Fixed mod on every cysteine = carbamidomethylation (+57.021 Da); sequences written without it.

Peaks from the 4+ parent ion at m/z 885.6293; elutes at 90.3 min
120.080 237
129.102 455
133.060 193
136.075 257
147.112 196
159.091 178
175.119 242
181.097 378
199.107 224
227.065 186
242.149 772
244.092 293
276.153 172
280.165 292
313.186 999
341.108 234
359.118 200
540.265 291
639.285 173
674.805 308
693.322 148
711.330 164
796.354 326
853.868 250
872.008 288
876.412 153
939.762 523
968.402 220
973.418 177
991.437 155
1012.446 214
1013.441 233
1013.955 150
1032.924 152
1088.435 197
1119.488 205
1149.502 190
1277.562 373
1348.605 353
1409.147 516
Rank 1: EDNLKEFDQLDQENDDGWAGAHEEVDYTEK [very high, 99%]
Calculated mass: 3538.4921 Da | Bond coverage: 15 of 29 | Neutral mass: 3538.488 Da
Peaks accounted for: 120.080 immonium F | 129.102 y1-H2O | 136.075 immonium Y | 147.112 y1 | 159.091 immonium W | 227.065 b2-H2O | 242.149 internal QL | 244.092 internal DQ | 276.153 y2 | 341.108 b3-H2O | 359.118 b3 | 540.265 y4 | 639.285 y11++ | 674.805 y12++ | 711.330 b6-H2O | 796.354 y14++ | 853.868 y15++ | 876.412 b7 | 968.402 y17++ | 973.418 b8-H2O | 991.437 b8 | 1012.446 y8 | 1032.924 y18++ | 1088.435 y19-NH3++ | 1119.488 b9 | 1149.502 y9 | 1277.562 y11 | 1348.605 y12

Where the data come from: The study covers Homo sapiens and Mus musculus. Protein cleavage by trypsin. Instrument used: Orbitrap Exploris 480.